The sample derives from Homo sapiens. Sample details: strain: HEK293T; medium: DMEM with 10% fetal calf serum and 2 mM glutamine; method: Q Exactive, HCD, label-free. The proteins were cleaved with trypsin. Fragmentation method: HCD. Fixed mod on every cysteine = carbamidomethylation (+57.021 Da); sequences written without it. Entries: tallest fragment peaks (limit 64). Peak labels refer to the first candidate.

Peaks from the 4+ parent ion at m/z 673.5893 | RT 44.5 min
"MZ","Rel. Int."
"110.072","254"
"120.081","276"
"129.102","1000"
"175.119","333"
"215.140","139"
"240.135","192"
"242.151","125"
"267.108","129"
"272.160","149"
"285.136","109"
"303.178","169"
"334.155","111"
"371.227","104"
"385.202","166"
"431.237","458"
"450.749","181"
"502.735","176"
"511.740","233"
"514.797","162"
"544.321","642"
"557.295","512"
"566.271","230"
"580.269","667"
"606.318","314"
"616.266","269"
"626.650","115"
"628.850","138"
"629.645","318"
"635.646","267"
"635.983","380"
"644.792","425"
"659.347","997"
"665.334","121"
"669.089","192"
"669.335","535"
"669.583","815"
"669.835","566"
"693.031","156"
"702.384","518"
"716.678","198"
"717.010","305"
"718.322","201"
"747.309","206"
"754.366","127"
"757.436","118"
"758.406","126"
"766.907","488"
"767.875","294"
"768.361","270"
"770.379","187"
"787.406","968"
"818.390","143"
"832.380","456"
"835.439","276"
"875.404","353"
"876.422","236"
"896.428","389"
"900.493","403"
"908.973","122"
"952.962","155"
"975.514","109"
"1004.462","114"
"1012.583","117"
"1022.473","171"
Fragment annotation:
175.119,y1
303.178,y2
431.237,y3
544.321,y4
659.347,y5
787.406,y6
900.493,y7
450.749,y7++
514.797,y8++
628.850,y10++
702.384,y11++
766.907,y12++
835.439,y13++
557.295,y13+++
908.973,y14++
606.318,y14+++
616.266,b5
747.309,b6
875.404,b7
1022.473,b8
511.740,b8++
580.269,b9++
644.792,b10++
718.322,b11++
832.380,b13++
896.428,b14++
952.962,b15++
635.646,b15+++
716.678,b17+++
754.366,b18+++
770.379,y6-NH3
385.202,y6-H2O++
1004.462,b8-H2O
502.735,b8-H2O++
669.089,precursor-H2O++++
669.335,precursor-NH3++++
242.151,internal-LQ
267.108,internal-HE
285.136,internal-FH
371.227,internal-EKL
110.072,imm. H
120.081,imm. F
635.983,b15+++ 13C
669.583,precursor-NH3++++ 13C
669.835,precursor-NH3++++ 13C2
717.010,b17+++ 13C
ID: SNREEMKFHEFVEKLQDIQQR
Reliability: almost certain
Modified residues: none
Chemical formula: C116H183N35O37S
Calculated monoisotopic mass: 2690.3235 Da
Matched intensity: 79%
Bond coverage: 15 of 20
Precursor neutral mass: 2690.328 Da
Residues the ladder does not order: S1-E5, V12-E13